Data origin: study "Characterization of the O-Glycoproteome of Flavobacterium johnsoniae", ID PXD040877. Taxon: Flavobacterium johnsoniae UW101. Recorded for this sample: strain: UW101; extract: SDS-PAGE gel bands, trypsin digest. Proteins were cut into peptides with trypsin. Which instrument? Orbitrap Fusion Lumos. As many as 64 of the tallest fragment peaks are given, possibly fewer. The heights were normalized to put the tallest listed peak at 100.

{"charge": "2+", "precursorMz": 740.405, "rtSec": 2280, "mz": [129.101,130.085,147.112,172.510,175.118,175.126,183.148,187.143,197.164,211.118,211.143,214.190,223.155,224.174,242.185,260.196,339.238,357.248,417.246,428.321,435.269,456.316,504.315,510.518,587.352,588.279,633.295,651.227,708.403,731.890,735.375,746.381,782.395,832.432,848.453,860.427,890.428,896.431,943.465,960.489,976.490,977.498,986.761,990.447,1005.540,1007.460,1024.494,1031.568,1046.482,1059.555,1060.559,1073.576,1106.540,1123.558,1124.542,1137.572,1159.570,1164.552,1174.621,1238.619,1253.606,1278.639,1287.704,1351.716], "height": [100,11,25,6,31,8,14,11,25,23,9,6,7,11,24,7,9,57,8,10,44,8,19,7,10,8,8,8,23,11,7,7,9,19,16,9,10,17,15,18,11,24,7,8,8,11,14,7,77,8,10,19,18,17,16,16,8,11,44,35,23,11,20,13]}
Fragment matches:
129.101,y1-H2O
130.085,y1-NH3
147.112,y1
214.190,a2
224.174,b2-H2O
242.185,b2
260.196,y2
339.238,y3-H2O
357.248,y3
428.321,a4
456.316,b4
504.315,y4
708.403,precursor-CH4SO²⁺
731.890,precursor-NH3²⁺
782.395,y6
832.432,y7-CH4SO
896.431,y7
960.489,y8-CH4SO
976.490,b8
1007.460,y8-NH3
1024.494,y8
1059.555,b9-CH4SO
1060.559,b9-CH4SO M+1
1073.576,y9-CH4SO
1106.540,b9-NH3
1123.558,b9
1137.572,y9
1174.621,y10-CH4SO
1238.619,y10
1287.704,y11-CH4SO
1351.716,y11
Rank 1: KLTLQNM[Oxidation]MFPLK
ID confidence: 0.60
Alternative assignments: KLTLQNMM[Oxidation]FPLK 0.40
Positional isomers that this scan does not fully resolve.
From protein: UDP-N-acetylglucosamine--N-acetylmuramyl-(pentapeptide) pyrophosphoryl-undecaprenol N-acetylglucosamine transferase (murG, A5FIY3)
Residues: 68-79
Measured neutral mass: 1478.795 Da